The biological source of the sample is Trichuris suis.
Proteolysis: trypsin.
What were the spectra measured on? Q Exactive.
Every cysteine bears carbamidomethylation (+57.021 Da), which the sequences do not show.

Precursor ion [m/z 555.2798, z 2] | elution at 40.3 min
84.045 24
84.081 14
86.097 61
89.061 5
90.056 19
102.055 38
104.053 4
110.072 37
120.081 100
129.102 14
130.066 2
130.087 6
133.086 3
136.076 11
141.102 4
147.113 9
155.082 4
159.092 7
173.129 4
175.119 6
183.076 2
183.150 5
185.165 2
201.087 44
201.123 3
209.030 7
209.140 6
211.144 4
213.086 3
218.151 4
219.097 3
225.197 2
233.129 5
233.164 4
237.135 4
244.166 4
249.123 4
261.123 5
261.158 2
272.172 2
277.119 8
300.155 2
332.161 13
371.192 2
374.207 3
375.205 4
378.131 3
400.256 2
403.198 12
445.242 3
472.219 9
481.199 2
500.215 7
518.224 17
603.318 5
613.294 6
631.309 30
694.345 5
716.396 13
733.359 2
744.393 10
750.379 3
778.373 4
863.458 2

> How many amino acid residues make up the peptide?
Residues: 10.

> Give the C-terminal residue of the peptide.
That is alanine (A).

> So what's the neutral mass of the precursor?
1108.545 Da, obtained as 2 × (m/z − 1.00728).

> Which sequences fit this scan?
1. IPYAADLFEA: 0.99

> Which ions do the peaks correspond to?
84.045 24 E-H2O immonium
84.081 14 none
86.097 61 L/I immonium
89.061 5 none
90.056 19 y1
102.055 38 E immonium
104.053 4 none
110.072 37 none
120.081 100 F immonium
129.102 14 none
130.066 2 none
130.087 6 none
133.086 3 none
136.076 11 Y immonium
141.102 4 none
147.113 9 none
155.082 4 none
159.092 7 none
173.129 4 none
175.119 6 none
183.076 2 none
183.150 5 a2
185.165 2 none
201.087 44 y2-H2O
201.123 3 none
209.030 7 none
209.140 6 none
211.144 4 b2
213.086 3 none
218.151 4 none
219.097 3 y2
225.197 2 none
233.129 5 int PY-CO
233.164 4 int LF-CO
237.135 4 none
244.166 4 none
249.123 4 int FE-CO
261.123 5 int PY
261.158 2 int LF
272.172 2 none
277.119 8 int FE
300.155 2 int ADL
332.161 13 int PYA
371.192 2 int AADL
374.207 3 b3
375.205 4 none
378.131 3 none
400.256 2 none
403.198 12 int PYAA
445.242 3 b4
472.219 9 none
481.199 2 none
500.215 7 none
518.224 17 int PYAAD
603.318 5 a6
613.294 6 b6-H2O
631.309 30 b6
694.345 5 none
716.396 13 a7
733.359 2 none
744.393 10 b7
750.379 3 none
778.373 4 none
863.458 2 none

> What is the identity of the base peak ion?
m/z 120.081 is labelled F immonium, which refers to the immonium ion of phenylalanine.

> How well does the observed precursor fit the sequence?
Theoretical m/z 555.2793; mass error +0.9 ppm.

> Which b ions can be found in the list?
b2, b3, b4, b6 and b7.

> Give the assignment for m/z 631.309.
It is b6 at m/z 631.309: the first 6 residues (IPYAAD), charge 1+.